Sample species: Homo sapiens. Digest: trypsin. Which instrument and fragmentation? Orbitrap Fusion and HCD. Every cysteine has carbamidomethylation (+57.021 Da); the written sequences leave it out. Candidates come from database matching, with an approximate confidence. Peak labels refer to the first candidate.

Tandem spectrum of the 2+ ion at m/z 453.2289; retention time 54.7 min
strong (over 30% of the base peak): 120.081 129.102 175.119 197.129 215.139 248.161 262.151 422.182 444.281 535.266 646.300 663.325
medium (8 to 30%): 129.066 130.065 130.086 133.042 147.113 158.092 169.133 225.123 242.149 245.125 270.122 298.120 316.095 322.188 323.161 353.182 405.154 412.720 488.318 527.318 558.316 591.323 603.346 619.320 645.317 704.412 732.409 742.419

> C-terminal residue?
Arginine, written R.

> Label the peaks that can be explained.
175.119 (y1), 262.151 (y2), 422.182 (y3), 535.266 (y4), 663.325 (y5), 158.092 (y1-NH3), 245.125 (y2-NH3), 405.154 (y3-NH3), 645.317 (y5-H2O), 646.300 (y5-NH3), 323.161 (y5-H2O^2), 225.123 (b2-H2O), 353.182 (b3-H2O), 215.139 (a2), 242.149 (internal LQ), 133.042 (imm. C(cam))

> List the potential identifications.
ELQLCSR (99%)
Further peaks fit a co-eluting peptide: FRDSILR (2+), giving 488.318 (y4), 603.346 (y5), 619.320 (b5), 732.409 (b6)